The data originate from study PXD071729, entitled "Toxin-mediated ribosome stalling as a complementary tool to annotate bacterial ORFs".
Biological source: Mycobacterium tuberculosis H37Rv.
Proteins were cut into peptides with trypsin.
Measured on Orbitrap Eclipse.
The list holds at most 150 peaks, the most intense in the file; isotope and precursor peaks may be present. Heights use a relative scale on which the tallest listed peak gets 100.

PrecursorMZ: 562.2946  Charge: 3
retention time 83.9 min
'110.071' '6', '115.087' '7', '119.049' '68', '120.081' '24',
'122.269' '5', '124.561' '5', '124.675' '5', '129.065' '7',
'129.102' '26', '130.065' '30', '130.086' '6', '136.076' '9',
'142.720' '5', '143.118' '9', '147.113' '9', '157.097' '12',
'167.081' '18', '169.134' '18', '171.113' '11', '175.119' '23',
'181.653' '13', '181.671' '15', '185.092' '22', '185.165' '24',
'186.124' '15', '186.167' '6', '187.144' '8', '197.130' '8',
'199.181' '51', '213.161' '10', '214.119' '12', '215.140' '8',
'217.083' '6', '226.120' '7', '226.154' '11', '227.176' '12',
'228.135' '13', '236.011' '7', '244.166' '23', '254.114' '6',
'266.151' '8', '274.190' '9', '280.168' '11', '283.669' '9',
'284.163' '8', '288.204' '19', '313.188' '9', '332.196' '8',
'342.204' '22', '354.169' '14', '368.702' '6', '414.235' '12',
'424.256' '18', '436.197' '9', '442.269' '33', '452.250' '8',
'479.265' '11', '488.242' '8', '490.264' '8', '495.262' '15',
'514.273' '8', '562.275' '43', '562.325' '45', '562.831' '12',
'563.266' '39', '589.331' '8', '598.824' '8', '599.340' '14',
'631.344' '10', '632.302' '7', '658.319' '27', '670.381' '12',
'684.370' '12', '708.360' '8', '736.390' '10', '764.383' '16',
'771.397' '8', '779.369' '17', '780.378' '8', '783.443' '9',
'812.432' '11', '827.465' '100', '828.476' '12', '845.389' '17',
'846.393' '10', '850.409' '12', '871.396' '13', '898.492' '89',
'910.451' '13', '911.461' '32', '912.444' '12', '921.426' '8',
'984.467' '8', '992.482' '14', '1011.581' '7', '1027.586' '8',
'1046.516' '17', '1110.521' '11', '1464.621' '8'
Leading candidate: VAAAPSPVAAAFNDEVR (90%)
Modified residues: none
Chemical formula: C74H117N21O24
Intensity explained: 10%
Bonds covered: 8 of 16
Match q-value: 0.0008
Protein: Anti-sigma-K factor RskA (rskA, P9WGX5)
Protein positions: 33-49
Measured neutral mass: 1683.862 Da
Assigned peaks: 120.081 = Imm-F, 175.119 = y1, 779.369 = y6, 992.482 = y9, 850.409 = y7, 171.113 = b2, 479.265 = b6-H2O, 313.188 = b4, 143.118 = a2, 274.190 = y2, 780.378 = y6 isotope, 632.302 = y5